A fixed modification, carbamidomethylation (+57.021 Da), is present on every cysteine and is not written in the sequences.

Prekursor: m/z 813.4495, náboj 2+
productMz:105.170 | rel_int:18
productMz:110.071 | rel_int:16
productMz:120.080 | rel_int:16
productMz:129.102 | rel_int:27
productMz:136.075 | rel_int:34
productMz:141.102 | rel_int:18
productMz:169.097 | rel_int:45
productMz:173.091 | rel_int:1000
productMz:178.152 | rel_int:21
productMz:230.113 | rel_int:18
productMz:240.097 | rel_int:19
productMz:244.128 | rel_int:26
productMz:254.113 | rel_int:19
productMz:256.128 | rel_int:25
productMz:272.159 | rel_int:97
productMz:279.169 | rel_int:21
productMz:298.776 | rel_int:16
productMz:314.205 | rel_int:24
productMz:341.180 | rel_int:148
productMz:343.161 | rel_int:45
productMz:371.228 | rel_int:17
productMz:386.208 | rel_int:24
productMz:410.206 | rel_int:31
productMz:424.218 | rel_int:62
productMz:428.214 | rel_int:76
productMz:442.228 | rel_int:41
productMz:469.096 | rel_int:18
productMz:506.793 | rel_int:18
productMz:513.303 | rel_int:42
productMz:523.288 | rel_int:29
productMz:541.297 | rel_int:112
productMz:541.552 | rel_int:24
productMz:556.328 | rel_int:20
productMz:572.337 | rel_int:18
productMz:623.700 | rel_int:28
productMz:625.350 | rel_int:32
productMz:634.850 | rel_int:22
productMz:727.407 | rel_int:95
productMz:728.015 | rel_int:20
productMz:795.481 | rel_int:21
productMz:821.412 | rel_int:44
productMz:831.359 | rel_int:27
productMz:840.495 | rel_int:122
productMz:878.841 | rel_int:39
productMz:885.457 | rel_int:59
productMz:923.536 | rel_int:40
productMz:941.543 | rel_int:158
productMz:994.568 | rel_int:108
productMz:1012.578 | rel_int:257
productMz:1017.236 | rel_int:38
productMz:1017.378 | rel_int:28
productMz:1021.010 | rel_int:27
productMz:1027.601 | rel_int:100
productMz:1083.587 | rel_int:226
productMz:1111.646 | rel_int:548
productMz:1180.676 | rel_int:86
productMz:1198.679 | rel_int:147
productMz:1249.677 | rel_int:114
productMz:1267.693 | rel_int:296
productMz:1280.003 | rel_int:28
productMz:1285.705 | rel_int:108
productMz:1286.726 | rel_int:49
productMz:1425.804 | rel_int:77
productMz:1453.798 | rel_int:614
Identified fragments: 110.07 imm. H, 136.08 imm. Y, 141.10 internal PA-CO, 169.10 internal PA, 173.09 y2, 244.13 y3, 256.13 internal SPA, 272.16 internal TAV, 314.21 b3, 341.18 y4, 343.16 internal SSPA, 410.21 y5-H2O, 428.21 y5, 506.79 b9²⁺, 556.33 b10²⁺, 572.34 b5-H2O, 727.41 b6, 840.50 b7, 923.54 b8-H2O, 941.54 b8, 994.57 b9-H2O, 1012.58 b9, 1111.65 b10, 1180.68 b11-H2O, 1198.68 b11, 1267.69 b12-H2O, 1285.71 b12, 1425.80 a14, 1453.80 b14
Peptide: LSLLYHLTAVSSPAPG (very strong, 99%)
Mods: none
Chemical formula: C75H120N18O22
Monoisotopic mass: 1624.8825 Da
Explained intensity: 75%
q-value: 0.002

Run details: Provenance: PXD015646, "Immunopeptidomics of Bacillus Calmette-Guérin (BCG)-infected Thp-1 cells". Recorded for this sample: organism: Homo sapiens infected with Mycobacterium bovis BCG; strain: THP-1; material: macrophage-like cells (PMA-differentiated); treatment: infection with BCG-GFP; extract: HLA class I-bound peptides (W6/32 immunoprecipitation); fraction: pooled odd HPLC fractions. Enzyme field: none; sample not digested. The instrument used was Orbitrap Fusion Lumos.